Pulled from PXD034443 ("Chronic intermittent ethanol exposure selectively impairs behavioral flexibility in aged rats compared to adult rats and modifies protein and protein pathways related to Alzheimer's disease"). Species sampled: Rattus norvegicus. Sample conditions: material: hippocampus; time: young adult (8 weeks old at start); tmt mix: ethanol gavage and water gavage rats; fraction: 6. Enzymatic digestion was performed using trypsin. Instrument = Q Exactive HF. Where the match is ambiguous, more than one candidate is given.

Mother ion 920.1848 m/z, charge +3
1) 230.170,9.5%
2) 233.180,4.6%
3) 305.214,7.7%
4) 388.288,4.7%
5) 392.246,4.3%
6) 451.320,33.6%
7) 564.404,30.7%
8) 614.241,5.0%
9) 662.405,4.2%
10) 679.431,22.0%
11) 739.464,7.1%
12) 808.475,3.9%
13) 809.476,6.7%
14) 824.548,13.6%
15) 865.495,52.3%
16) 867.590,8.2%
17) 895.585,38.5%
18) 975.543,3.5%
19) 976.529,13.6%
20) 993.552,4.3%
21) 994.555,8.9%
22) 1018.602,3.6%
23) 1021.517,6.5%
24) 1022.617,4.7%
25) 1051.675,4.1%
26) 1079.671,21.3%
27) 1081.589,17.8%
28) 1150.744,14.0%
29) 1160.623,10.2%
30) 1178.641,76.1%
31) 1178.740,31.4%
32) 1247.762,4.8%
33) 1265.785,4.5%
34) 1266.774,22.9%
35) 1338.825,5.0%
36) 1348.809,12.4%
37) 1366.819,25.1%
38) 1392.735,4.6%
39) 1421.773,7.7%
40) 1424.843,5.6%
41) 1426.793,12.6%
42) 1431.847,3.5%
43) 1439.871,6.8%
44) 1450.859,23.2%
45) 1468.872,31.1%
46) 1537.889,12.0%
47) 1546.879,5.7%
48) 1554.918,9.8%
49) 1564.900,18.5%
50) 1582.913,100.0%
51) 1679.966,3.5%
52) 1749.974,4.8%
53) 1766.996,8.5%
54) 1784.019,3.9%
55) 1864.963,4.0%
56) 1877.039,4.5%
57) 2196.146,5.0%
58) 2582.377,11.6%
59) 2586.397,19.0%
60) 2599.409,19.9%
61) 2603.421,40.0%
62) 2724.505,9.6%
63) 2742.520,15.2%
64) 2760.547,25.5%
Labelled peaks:
mz,ion
865.495,y5
895.585,b3
451.320,y1
1178.740,b6
564.404,y2
1366.819,b8
679.431,y3
1079.671,b5
1150.744,a6
824.548,b2
976.529,y6-NH3
1348.809,b8-H2O
867.590,a3
305.214,whole tag
1338.825,a8
614.241,int. PSQGED
1247.762,b7-H2O
1392.735,y10
1877.039,b13-NH3
392.246,b1
993.552,y6
662.405,y3-NH3
1051.675,a5
808.475,y4
975.543,y6-H2O
First choice: (+304.21)-SK(+304.21)APSVSTTNPSQGEDLK(+304.21)
Estimated probability: 99%
Close rivals: nothing close
Chemical formula: C100[13C]21H203N25[15N]6O40
Error: -0.2 ppm
Backbone bonds with an ion: 12 of 17
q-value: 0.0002
Protein: Neural cell adhesion molecule 1 (Ncam1, A0A8I6ACD2)
Position in protein: 1009-1026
Precursor neutral mass: 2757.533 Da
Stretches of unproven order: P4-S5, S7-T8, T9-S12